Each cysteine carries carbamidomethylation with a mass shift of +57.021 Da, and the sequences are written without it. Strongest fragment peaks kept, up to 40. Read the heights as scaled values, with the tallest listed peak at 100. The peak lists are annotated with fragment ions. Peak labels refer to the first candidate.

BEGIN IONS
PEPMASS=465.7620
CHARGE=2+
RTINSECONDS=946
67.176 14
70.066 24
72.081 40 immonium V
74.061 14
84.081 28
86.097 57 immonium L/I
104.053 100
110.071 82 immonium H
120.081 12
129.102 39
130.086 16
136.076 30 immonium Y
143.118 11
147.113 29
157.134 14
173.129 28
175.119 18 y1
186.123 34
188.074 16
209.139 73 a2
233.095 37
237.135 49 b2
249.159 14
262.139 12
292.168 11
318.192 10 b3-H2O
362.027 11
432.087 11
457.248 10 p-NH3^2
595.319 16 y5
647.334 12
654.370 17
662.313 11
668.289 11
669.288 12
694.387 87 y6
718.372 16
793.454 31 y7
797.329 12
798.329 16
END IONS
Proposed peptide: HVVYSGIR (near certain, 98%)
PTMs: none; Elemental formula: C42H67N13O11; Error: +1.2 ppm; Share of listed intensity explained: 47%; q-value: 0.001; Protein: Mitochondrial uncoupling protein 4 (NEZAVI_LOCUS2216, A0A9P0E9S0); Residues: 93-100; Measured neutral mass: 929.509 Da; Order not shown by the fragments: Y4-I7

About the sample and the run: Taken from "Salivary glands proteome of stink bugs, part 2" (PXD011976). The biological material was derived from Nezara viridula. Experimental condition: material: salivary glands; sex and stage: mature female; extract: soluble protein extract, trypsin digest. Digested with trypsin. The data come from Q Exactive Plus.